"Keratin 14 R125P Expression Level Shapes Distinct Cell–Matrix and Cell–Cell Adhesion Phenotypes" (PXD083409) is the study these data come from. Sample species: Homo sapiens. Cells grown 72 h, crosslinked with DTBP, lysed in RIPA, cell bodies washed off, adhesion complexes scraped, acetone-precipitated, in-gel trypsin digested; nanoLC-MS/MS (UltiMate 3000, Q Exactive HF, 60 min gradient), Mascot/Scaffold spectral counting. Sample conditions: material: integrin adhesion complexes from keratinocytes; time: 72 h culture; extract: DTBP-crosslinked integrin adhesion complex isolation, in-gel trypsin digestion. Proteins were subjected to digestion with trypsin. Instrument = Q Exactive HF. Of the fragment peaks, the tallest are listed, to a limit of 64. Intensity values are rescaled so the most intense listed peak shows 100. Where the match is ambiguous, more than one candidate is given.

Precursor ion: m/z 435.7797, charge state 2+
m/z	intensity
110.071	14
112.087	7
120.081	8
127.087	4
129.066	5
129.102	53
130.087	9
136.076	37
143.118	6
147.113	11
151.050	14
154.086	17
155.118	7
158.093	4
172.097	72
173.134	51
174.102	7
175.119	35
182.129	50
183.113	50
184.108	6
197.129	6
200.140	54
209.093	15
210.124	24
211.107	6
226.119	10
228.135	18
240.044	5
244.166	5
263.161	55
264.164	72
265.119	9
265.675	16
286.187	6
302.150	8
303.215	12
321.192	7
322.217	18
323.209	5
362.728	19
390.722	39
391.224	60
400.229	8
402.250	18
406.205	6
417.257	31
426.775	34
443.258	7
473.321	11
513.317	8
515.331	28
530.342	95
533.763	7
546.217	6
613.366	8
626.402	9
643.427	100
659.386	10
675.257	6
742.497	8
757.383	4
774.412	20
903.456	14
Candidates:
1. QVLGGLRK, high
PTMs: none
Monoisotopic mass: 869.5447 Da
Bonds covered: 6 of 7
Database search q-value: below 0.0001
Protein match: Fibroblast growth factor-binding protein 3 (FGFBP3, Q8TAT2)
Residues the ladder does not order: G5-L6
Fragment matches: {"immonium R-NH3": 112.087, "y1-H2O": 129.102, "y1-NH3": 130.087, "y1": 147.113, "a2": 200.140, "b2-H2O": 210.124, "b2-NH3": 211.107, "b2": 228.135, "y5²⁺": 265.675, "y2-NH3": 286.187, "y2": 303.215, "y6²⁺": 322.217, "b3-H2O": 323.209, "b7²⁺": 362.728, "parent-H2O²⁺": 426.775, "y4": 473.321, "y5-NH3": 513.317, "y5": 530.342, "y6-NH3": 626.402, "y6": 643.427, "y7": 742.497}